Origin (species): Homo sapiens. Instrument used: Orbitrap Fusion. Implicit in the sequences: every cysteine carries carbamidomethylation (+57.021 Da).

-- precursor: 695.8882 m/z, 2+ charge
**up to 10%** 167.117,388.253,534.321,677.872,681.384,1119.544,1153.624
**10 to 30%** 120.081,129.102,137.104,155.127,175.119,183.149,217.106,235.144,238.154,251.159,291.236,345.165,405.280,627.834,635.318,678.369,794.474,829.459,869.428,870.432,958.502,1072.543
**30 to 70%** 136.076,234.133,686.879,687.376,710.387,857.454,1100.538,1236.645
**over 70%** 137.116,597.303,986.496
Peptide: R[+10.0083]APFDLFENK[+8.0142]K[+8.0142]
Match probability: 0.99
Modified residues: a heavy SILAC label on R1, a heavy SILAC label on K10 and a heavy SILAC label on K11
Monoisotopic mass: 1389.7615 Da
Precursor error: +0.2 ppm
Annotated peaks: 120.081 imm(F), 137.116 y1-H2O, 155.127 y1, 238.154 b2, 251.159 internal-NK[+8.0142], 291.236 y2, 388.253 y3-NH3, 405.280 y3, 534.321 y4, 597.303 b5, 681.384 y5, 686.879 p-H2O++, 687.376 p-NH3++, 710.387 b6, 794.474 y6, 829.459 a7, 857.454 b7, 958.502 a8, 986.496 b8, 1072.543 a9, 1100.538 b9, 1153.624 y9, 1236.645 b10